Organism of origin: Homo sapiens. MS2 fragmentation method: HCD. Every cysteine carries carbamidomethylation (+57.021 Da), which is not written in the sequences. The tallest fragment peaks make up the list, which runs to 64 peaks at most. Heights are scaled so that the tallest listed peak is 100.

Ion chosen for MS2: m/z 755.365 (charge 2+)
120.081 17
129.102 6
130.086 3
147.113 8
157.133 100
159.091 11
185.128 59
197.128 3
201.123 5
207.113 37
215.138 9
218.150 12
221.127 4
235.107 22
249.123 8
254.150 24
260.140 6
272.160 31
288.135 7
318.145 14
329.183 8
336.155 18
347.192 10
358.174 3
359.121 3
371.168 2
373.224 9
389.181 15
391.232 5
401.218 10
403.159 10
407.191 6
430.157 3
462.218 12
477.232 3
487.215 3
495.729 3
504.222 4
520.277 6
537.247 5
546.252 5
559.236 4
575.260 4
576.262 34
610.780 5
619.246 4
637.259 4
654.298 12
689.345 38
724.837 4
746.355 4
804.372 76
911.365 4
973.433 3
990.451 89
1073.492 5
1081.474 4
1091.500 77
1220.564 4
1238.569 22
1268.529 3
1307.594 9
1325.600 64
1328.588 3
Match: AISFTWDINDEAK
Assignment confidence: 0.99
Molecular formula: C68H100N16O23; Monoisotopic mass: 1508.7147 Da; Backbone bonds with an ion: 11 of 12; From protein: Grainyhead-like protein 1 homolog (GRHL1, Q9NZI5); Protein positions: 358-370; Organism: Homo sapiens; Observed mass: 1508.715 Da; Stretches of unproven order: A1-I2
Assignments:
120.081 17 Imm-F
129.102 6 y1-H2O
130.086 3 y1-NH3
147.113 8 y1
157.133 100 a2
159.091 11 Imm-W
185.128 59 b2
197.128 3 none
201.123 5 y2-NH3
207.113 37 SF-CO internal
215.138 9 none
218.150 12 y2
221.127 4 FT-CO internal
235.107 22 SF internal
249.123 8 FT internal
254.150 24 b3-H2O
260.140 6 TW-CO internal
272.160 31 b3
288.135 7 TW internal
318.145 14 SFT-H2O internal
329.183 8 y3-H2O
336.155 18 SFT internal
347.192 10 y3
358.174 3 none
359.121 3 NDE internal
371.168 2 none
373.224 9 none
389.181 15 none
391.232 5 none
401.218 10 b4-H2O
403.159 10 TWD internal
407.191 6 none
430.157 3 NDEA internal
462.218 12 y4
477.232 3 none
487.215 3 y8-NH3(2+)
495.729 3 y8(2+)
504.222 4 none
520.277 6 b5
537.247 5 y9-H2O(2+)
546.252 5 y9(2+)
559.236 4 y5-NH3
575.260 4 none
576.262 34 y5
610.780 5 y10-H2O(2+)
619.246 4 none
637.259 4 none
654.298 12 y11-H2O(2+)
689.345 38 y6
724.837 4 none
746.355 4 precursor-H2O(2+)
804.372 76 y7
911.365 4 none
973.433 3 y8-NH3
990.451 89 y8
1073.492 5 y9-H2O
1081.474 4 none
1091.500 77 y9
1220.564 4 y10-H2O
1238.569 22 y10
1268.529 3 none
1307.594 9 y11-H2O
1325.600 64 y11
1328.588 3 none